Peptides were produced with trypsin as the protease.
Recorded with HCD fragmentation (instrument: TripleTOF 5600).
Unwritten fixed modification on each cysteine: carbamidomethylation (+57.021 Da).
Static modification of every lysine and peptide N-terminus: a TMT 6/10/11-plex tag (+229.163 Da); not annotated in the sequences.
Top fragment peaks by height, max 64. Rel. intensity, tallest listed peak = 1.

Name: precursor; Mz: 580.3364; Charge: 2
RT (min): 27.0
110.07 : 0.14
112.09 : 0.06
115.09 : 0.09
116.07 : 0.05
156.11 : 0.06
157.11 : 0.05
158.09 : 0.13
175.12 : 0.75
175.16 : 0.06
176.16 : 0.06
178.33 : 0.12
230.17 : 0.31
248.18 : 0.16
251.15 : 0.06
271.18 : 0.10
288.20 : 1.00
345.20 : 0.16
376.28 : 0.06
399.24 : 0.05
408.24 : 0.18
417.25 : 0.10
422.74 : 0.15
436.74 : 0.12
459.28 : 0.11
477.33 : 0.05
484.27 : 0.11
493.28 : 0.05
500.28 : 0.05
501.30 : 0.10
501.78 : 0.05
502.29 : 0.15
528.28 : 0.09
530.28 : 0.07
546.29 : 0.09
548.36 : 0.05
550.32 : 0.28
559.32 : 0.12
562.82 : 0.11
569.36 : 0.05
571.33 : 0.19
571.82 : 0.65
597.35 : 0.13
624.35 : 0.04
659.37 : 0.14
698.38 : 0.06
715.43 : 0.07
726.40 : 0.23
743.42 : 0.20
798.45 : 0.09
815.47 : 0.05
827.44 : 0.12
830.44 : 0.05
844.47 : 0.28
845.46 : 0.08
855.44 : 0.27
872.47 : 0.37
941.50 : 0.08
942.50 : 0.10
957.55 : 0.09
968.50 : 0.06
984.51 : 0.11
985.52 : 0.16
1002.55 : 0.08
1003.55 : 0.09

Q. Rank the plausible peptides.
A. DRIEEIR
Probability: 99%
Other contenders: none found

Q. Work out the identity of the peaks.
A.
175.12  y1
288.20  y2
417.25  y3
546.29  y4
659.37  y5
815.47  y6
408.24  y6++
345.20  b1
501.30  b2
743.42  b4
872.47  b5
436.74  b5++
493.28  b6++
157.11  y1-H2O
158.09  y1-NH3
271.18  y2-NH3
399.24  y3-H2O
528.28  y4-H2O
798.45  y6-NH3
484.27  b2-NH3
597.35  b3-NH3
726.40  b4-NH3
855.44  b5-NH3
715.43  a4
844.47  a5
571.33  precursor-H2O++
571.82  precursor-NH3++
112.09  R-NH3 immonium
230.17  whole tag